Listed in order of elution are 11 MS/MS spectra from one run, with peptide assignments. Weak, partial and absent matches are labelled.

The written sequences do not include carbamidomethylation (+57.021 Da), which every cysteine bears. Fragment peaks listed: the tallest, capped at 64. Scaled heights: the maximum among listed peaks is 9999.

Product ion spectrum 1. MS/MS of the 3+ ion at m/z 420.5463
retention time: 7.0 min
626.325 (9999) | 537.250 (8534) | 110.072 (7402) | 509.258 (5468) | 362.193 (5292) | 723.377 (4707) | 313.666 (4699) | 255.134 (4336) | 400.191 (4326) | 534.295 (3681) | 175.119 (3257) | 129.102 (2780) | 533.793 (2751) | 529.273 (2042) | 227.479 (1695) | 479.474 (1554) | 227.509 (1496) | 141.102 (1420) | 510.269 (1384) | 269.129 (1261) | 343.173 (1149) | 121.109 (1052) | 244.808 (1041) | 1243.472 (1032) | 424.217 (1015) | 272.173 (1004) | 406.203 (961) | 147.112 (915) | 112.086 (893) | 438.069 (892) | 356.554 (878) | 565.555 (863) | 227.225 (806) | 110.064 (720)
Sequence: RAN[Deamidated]GHPPEQPR [95%]
Annotation: y5 626.325, b5 537.250, Imm-H 110.072, a5 509.258, y6++ 362.193, y6 723.377, y5++ 313.666, b4 400.191, y1 175.119, y4 529.273, b5++ 269.129, b3 343.173, y2 272.173, Imm-R-NH3 112.086

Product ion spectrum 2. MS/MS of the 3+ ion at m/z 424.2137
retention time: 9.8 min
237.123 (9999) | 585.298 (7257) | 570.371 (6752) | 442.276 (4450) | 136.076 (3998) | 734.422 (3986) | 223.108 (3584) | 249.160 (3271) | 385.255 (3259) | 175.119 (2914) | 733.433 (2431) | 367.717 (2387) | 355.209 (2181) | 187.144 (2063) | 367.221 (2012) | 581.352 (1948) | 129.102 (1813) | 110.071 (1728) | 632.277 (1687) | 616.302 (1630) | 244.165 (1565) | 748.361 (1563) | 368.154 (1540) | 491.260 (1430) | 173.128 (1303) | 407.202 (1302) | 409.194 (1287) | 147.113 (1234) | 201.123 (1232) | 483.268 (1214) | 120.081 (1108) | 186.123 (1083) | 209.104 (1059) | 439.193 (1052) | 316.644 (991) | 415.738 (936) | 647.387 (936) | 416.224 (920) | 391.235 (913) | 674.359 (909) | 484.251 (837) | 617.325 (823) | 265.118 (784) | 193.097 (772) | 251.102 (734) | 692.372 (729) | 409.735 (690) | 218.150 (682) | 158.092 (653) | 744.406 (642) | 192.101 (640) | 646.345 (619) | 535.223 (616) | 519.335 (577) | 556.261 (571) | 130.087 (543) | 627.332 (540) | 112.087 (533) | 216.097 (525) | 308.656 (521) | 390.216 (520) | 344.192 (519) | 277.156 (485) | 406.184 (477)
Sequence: RN[Deamidated]HFVPEAGSR [40%]
Annotation: y1 175.119, Imm-H 110.071, y6 616.302, b3 409.194, Imm-F 120.081, y1-NH3 158.092, b4 556.261, Imm-R-NH3 112.087, y6++ 308.656

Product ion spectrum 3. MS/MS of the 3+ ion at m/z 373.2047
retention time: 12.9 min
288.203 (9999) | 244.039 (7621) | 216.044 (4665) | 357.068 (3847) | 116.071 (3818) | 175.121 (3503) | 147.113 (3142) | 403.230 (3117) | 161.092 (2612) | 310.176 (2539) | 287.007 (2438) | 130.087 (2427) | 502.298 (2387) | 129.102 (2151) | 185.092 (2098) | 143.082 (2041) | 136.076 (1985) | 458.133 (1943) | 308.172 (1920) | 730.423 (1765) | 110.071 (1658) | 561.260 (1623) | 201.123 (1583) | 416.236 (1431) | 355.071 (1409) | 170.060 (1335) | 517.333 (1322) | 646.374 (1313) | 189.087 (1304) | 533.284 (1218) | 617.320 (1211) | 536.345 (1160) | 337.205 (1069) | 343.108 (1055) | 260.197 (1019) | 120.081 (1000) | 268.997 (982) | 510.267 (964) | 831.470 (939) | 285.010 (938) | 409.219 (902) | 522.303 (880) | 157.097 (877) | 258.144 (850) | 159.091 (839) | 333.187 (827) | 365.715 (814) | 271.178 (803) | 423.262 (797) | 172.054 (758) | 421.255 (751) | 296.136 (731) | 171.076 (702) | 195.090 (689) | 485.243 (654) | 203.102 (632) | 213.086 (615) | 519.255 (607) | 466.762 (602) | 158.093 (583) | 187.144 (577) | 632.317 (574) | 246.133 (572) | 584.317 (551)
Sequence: STPTGHLIYK isolated at M+1 [99%]
Annotation: y1 147.113, a2 161.092, y2 310.176, y1-NH3 130.087, y1-H2O 129.102, Imm-Y 136.076, int(GHL) 308.172, y6 730.423, Imm-H 110.071, y7++ 416.236, b2 189.087, y4 536.345, y5++ 337.205, y7 831.470, int(TGHL) 409.219, a3 258.144, y6++ 365.715, y3 423.262, int(GHLI) 421.255, int(TGH) 296.136, b2-H2O 171.076

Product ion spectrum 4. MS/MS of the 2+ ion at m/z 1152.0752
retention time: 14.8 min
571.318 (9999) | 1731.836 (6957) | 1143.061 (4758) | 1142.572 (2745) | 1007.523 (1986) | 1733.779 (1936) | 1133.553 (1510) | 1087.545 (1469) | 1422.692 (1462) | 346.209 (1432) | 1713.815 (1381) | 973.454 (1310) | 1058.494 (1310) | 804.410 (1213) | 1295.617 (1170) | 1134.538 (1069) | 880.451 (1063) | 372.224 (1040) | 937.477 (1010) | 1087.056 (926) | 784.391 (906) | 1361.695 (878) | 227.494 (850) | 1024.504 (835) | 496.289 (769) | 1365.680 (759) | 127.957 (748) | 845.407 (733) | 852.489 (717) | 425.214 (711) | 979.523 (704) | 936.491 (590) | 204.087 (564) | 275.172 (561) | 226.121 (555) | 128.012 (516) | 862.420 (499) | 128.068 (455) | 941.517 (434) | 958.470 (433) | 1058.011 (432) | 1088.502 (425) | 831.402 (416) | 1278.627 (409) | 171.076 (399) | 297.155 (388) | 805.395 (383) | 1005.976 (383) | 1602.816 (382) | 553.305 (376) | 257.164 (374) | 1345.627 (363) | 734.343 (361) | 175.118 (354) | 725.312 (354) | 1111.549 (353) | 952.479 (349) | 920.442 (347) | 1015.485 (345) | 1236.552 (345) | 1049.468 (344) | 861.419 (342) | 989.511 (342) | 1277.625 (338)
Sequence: EPLRPSQQAPSSSGPPDPQAQK isolated at M+1 [99%]
Annotation: y5 571.318, b17 1731.836, precursor-NH3++ 1143.061, precursor-H2O++ 1142.572, b9 1007.523, b10-NH3 1087.545, b14 1422.692, y3 346.209, b17-H2O 1713.815, y13 1295.617, y8 880.451, y9 937.477, y21++ 1087.056, y10 1024.504, b4 496.289, b13 1365.680, int(QQAP) 425.214, b8 936.491, y2 275.172, int(PQ) 226.121, b12 1278.627, int(QAP) 297.155, b20-NH3++ 1005.976, y2-H2O 257.164, y11 1111.549, y9-NH3 920.442, b9-H2O 989.511, y13-H2O 1277.625

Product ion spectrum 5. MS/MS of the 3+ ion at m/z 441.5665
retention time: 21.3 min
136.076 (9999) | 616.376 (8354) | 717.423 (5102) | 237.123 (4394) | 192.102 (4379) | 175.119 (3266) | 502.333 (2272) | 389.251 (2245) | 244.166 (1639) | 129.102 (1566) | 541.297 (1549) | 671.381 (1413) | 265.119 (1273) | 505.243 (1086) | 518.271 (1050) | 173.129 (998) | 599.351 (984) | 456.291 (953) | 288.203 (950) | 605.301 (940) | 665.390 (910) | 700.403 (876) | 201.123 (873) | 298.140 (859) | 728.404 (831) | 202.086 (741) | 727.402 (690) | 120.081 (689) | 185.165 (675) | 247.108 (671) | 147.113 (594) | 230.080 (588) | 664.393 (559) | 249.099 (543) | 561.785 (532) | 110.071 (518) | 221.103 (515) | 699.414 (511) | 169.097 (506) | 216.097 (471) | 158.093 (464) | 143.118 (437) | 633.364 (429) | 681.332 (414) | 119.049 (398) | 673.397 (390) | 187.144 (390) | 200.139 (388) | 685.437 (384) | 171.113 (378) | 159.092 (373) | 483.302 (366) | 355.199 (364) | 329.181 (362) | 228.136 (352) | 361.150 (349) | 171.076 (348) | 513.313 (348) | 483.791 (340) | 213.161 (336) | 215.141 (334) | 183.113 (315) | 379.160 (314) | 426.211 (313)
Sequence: ISISASGGGFRN[Deamidated]R [60%]
Annotation: y1 175.119, b6-H2O 541.297, y10++ 505.243, a2 173.129, y12++ 605.301, b2 201.123, Imm-F 120.081, y11++ 561.785, y1-NH3 158.093, b2-H2O 183.113, y8++ 426.211

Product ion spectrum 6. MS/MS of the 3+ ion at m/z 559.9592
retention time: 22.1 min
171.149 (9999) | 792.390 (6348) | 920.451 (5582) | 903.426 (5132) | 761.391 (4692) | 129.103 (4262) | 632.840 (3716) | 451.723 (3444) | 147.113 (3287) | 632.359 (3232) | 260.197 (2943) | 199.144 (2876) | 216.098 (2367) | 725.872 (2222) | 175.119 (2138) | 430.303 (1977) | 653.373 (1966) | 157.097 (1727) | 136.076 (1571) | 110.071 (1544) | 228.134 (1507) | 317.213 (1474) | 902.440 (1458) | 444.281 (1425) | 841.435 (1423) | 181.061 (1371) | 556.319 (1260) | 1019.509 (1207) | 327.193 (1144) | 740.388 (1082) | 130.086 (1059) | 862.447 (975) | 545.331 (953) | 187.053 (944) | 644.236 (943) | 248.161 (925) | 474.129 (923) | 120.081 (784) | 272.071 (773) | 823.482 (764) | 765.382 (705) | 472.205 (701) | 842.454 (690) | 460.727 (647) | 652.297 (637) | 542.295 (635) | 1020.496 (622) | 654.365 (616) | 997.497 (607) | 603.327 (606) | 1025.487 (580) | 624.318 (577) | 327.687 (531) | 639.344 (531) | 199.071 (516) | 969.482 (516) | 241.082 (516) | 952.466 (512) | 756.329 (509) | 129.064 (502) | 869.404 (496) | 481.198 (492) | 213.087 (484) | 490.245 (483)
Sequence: GVAGEP[Oxidation]GRDGLPGGPGLR [35%]
Annotation: y16++ 761.391, a2 129.103, y13++ 632.840, y15++ 725.872, y1 175.119, y7 653.373, b2 157.097, b3 228.134, y6 556.319, y7++ 327.193, y9 823.482

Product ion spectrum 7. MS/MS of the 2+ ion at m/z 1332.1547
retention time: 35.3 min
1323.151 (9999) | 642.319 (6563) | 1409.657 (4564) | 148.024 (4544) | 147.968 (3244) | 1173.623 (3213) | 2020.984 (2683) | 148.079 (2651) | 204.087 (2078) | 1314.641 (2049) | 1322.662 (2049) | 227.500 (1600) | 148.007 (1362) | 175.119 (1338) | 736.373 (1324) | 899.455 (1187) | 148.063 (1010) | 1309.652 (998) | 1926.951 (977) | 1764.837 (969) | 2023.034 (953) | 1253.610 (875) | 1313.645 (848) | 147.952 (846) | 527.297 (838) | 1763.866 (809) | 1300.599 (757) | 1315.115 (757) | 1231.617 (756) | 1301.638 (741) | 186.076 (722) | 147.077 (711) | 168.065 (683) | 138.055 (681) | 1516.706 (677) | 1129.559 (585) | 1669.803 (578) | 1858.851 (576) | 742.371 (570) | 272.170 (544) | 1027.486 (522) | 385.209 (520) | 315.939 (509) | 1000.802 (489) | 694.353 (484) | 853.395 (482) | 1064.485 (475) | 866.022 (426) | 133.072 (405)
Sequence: RLQEDKEQMAQQLAQETQGFQR isolated at M+1 [90%]
Annotation: precursor-NH3++ 1323.151, b5 642.319, y17 2020.984, precursor-H2O++ 1322.662, y1 175.119, y6 736.373, b7 899.455, b16 1926.951, y21++ 1253.610, b4 527.297, y15 1763.866, b14 1669.803

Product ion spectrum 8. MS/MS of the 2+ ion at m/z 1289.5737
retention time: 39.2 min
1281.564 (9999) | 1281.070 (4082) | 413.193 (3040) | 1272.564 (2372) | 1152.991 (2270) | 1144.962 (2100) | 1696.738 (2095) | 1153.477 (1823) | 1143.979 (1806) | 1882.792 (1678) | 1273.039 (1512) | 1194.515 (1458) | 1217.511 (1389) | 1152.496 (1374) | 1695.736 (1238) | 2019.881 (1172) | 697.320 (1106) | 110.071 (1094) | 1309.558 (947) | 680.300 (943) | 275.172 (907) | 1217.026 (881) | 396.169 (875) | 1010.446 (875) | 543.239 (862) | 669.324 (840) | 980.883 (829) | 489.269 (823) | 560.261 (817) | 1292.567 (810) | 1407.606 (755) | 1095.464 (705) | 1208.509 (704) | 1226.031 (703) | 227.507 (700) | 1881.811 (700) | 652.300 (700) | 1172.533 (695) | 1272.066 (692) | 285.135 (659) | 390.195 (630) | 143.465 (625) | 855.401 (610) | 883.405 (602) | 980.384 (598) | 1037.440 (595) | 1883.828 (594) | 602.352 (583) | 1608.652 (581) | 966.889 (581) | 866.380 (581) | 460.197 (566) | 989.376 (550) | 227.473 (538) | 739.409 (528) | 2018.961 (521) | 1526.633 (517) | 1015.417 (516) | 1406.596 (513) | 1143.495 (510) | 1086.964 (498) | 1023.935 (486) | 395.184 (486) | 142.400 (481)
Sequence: QFHFHWGITDDCGSEHLVDGAK with a sodium ion in place of a proton (+21.982 Da) (unlocalised) [90%]
Annotation: precursor-NH3++ M+1 1281.564, precursor-NH3++ 1281.070, b3 413.193, b19++ M+1 1152.991, y16 M+1 1696.738, b19-NH3++ 1143.979, b19++ 1152.496, y16 1695.736, b5 697.320, Imm-H 110.071, y12 1309.558, b5-NH3 680.300, y3 275.172, y21-NH3++ 1217.026, b3-NH3 396.169, b4-NH3 543.239, a5 669.324, b16-NH3++ M+1 980.883, y5 489.269, b4 560.261, b11 M+1 1407.606, y17 1881.811, y11 1172.533, y4 390.195, b6 883.405, b16-NH3++ 980.384, y6 602.352, b6-NH3 866.380, y7 739.409, b11 1406.596, b19-H2O++ 1143.495, b3-H2O 395.184

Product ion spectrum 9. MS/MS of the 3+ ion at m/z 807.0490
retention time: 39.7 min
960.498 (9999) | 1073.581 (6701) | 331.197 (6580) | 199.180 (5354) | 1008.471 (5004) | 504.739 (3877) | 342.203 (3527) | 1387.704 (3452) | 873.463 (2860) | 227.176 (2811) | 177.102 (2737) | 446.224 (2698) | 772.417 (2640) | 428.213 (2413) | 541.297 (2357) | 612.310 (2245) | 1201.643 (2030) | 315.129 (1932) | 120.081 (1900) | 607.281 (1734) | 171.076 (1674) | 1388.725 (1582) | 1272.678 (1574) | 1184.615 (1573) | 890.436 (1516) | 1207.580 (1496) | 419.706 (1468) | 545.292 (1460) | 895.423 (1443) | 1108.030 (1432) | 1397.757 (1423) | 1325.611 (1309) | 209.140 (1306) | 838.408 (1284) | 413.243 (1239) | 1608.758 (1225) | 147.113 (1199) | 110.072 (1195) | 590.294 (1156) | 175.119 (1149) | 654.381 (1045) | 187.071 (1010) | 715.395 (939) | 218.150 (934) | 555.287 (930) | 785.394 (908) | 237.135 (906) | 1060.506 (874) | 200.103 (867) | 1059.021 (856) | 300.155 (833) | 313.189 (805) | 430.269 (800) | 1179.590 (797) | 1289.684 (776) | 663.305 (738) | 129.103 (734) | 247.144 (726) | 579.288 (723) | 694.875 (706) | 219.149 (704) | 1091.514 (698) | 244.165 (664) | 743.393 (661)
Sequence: GFP[Oxidation]GLEGHP[Oxidation]GLP[Oxidation]GFP[Oxidation]GPEGP[Oxidation]P[Oxidation]GPR [20%]; GFP[Oxidation]GLEGHP[Oxidation]GLP[Oxidation]GFP[Oxidation]GPEGPP[Oxidation]GP[Oxidation]R [20%]
The site of the modification is ambiguous.
Annotation for the first candidate: y10 1008.471, y10++ 504.739, a2 177.102, y6 612.310, Imm-F 120.081, int(P[Oxidation]GLEGH) 607.281, b12 1207.580, y8++ 419.706, y9 895.423, y22++ 1108.030, y13 1325.611, y8 838.408, y16 1608.758, Imm-H 110.072, y1 175.119, y5 555.287, int(GLE) 300.155, y13++ 663.305

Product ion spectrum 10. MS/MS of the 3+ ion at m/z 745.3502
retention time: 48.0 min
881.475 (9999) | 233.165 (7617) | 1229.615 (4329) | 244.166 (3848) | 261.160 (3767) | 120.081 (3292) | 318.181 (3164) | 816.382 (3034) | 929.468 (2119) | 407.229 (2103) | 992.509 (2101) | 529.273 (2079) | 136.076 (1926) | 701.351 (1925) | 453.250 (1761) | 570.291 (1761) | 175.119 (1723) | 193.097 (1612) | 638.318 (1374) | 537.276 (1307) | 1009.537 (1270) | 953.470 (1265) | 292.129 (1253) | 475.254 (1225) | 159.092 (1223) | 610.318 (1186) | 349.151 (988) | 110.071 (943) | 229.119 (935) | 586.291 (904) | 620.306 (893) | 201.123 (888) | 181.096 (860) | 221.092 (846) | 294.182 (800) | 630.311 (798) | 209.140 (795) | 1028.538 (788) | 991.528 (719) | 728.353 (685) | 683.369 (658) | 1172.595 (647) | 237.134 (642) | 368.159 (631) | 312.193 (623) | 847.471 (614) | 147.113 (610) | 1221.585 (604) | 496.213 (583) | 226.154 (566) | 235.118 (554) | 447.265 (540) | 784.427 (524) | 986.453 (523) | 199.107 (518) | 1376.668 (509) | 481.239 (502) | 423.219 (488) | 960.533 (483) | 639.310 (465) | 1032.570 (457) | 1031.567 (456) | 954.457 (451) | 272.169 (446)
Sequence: SDLGPSYN[Deamidated]GWQVLDATPQER [75%]
Annotation: y7 816.382, y8 929.468, y4 529.273, Imm-Y 136.076, y6 701.351, y10-NH3++ 570.291, y1 175.119, Imm-W 159.092, y5 630.311, y9 1028.538

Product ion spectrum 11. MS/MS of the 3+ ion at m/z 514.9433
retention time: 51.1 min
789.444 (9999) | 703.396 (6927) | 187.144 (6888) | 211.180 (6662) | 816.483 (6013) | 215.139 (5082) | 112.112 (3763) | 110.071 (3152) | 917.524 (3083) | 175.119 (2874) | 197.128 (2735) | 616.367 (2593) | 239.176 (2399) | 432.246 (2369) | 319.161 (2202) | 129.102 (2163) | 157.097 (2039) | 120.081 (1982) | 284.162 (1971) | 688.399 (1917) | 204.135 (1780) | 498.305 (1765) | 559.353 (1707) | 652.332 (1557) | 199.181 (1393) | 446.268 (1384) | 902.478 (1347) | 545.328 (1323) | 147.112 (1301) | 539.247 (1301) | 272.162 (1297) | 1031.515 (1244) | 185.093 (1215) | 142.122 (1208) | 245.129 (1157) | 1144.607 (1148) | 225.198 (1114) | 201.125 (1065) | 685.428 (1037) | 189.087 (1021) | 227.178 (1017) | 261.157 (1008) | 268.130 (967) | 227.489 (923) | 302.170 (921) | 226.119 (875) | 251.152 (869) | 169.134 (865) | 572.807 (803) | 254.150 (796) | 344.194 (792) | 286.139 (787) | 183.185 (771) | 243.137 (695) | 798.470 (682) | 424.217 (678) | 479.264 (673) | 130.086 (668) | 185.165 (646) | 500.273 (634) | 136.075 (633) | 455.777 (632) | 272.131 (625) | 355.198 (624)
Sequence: PSTLLELHLDYNK [99%]
Annotation: Imm-H 110.071, y1-H2O 129.102, a2 157.097, y5 652.332, y7 902.478, y1 147.112, y4 539.247, y8 1031.515, b2 185.093, y9 1144.607, y2 261.157, b3-H2O 268.130, y9++ 572.807, b3 286.139, y3 424.217, y1-NH3 130.086, Imm-Y 136.075

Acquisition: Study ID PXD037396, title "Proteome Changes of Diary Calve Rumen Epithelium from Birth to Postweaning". Material from Bos taurus was analysed. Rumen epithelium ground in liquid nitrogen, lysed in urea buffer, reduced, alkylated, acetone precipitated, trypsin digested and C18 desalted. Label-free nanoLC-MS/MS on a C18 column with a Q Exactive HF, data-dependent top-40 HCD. The sample: strain: Holstein; material: rumen epithelium. The digestion used trypsin. Run on Q Exactive HF, fragmented with HCD.